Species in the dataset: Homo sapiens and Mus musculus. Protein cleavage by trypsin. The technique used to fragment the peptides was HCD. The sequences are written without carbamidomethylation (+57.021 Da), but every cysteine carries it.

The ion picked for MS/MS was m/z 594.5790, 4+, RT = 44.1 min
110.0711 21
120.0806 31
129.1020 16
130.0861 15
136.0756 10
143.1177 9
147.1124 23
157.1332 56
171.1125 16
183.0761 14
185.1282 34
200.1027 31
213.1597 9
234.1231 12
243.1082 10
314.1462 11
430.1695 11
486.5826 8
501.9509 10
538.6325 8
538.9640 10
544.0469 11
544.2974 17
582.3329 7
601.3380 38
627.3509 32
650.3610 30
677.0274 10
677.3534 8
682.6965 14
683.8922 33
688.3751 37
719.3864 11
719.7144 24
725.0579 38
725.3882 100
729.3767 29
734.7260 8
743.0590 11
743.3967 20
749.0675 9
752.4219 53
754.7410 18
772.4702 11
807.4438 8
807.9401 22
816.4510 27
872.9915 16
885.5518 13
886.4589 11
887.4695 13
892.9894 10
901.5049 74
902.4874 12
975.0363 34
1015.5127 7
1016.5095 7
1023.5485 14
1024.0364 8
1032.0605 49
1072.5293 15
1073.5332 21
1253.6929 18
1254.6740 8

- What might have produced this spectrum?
  IAQNFGLQHLSSGHLLRENLK (confidence 0.99)

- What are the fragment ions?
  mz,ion
110.0711,imm H
120.0806,imm F
129.1020,y1-H2O
130.0861,y1-NH3
143.1177,GL-CO internal
147.1124,y1
157.1332,a2
171.1125,GL internal
185.1282,b2
200.1027,AQ internal
243.1082,QN internal
314.1462,AQN internal
501.9509,y13+++
582.3329,y15+++
601.3380,y16+++
627.3509,y11++
650.3610,y17+++
677.3534,b13++
683.8922,y12++
688.3751,y18+++
752.4219,y13++
754.7410,y20+++
772.4702,y6
807.4438,y14-H2O++
807.9401,y14-NH3++
816.4510,y14++
872.9915,y15++
885.5518,y7
892.9894,y16-NH3++
901.5049,y16++
975.0363,y17++
1023.5485,y18-NH3++
1032.0605,y18++
1253.6929,y11

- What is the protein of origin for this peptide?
  Adenylate kinase 4, mitochondrial (Ak4, Q9WUR9, Mus musculus), residues 25 to 45.